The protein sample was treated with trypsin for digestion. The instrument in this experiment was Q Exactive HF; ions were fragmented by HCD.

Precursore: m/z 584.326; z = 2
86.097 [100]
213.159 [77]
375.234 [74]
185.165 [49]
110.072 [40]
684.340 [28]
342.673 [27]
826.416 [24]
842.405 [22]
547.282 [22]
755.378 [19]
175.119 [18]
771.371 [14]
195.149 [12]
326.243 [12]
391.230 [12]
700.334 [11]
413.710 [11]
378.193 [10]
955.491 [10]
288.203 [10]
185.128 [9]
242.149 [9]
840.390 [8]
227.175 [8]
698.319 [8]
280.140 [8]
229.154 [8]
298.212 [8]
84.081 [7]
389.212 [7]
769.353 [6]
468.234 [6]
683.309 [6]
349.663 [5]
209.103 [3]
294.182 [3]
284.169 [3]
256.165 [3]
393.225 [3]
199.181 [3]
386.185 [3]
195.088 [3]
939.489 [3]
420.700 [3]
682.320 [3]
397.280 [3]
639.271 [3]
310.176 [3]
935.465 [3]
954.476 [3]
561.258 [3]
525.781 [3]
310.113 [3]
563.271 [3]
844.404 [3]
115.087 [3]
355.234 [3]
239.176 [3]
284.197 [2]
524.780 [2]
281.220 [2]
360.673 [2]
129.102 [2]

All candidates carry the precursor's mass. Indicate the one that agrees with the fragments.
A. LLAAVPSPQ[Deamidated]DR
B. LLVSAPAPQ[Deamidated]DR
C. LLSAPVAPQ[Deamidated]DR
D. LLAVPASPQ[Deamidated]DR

(B)

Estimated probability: 85%
Ions assigned: 86.097 [immonium L/I], 175.119 [y1], 199.181 [a2], 227.175 [b2], 326.243 [b3], 342.673 [y6(2+)], 378.193 [y7(2+)], 684.340 [y6], 755.378 [y7], 842.405 [y8]